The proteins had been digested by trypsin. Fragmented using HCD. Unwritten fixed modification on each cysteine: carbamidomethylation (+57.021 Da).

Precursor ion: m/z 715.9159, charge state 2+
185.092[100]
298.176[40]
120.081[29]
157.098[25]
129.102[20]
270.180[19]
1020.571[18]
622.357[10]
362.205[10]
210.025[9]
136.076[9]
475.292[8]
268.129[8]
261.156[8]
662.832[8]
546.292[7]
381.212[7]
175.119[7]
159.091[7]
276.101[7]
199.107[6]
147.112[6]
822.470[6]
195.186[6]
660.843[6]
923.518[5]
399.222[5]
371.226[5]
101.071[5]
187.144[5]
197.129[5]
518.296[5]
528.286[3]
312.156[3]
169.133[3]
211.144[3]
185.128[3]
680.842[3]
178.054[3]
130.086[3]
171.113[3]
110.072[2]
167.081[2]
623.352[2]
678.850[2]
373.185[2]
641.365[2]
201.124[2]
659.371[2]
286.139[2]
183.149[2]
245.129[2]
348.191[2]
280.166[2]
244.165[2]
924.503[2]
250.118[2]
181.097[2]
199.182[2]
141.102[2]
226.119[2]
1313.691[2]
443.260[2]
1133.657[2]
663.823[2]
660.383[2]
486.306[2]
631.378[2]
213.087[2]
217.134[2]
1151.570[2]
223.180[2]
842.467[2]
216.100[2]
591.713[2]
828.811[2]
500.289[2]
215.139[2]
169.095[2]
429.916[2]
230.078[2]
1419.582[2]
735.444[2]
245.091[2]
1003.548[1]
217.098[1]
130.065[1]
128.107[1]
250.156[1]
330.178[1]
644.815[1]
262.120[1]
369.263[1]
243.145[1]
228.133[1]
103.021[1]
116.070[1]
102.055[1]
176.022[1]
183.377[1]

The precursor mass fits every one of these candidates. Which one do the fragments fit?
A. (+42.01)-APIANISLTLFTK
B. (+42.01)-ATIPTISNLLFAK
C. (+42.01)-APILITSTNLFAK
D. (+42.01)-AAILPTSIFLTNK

(+42.01)-AAILPTSIFLTNK (D).

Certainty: 0.99
Identified fragments:
* 120.08 = F immonium
* 129.10 = y1-H2O
* 130.09 = y1-NH3
* 147.11 = y1
* 157.10 = a2
* 167.08 = b2-H2O
* 171.11 = int. PT-CO
* 181.10 = int. PT-H2O
* 183.15 = int. LP-CO
* 185.09 = b2
* 185.13 = int. AI
* 187.14 = int. LT-CO
* 197.13 = int. LT-H2O
* 199.11 = int. PT
* 201.12 = int. SI
* 211.14 = int. LP
* 215.14 = int. LT
* 216.10 = int. TN
* 243.15 = y2-H2O
* 261.16 = y2
* 268.13 = int. PTS-H2O
* 270.18 = a3
* 280.17 = b3-H2O
* 286.14 = int. PTS
* 298.18 = b3
* 348.19 = int. SIF
* 362.21 = y3
* 399.22 = int. LPTS
* 475.29 = y4
* 546.29 = int. PTSIF
* 622.36 = y5
* 735.44 = y6
* 822.47 = y7
* 923.52 = y8
* 1003.55 = y9-NH3
* 1020.57 = y9
* 1133.66 = y10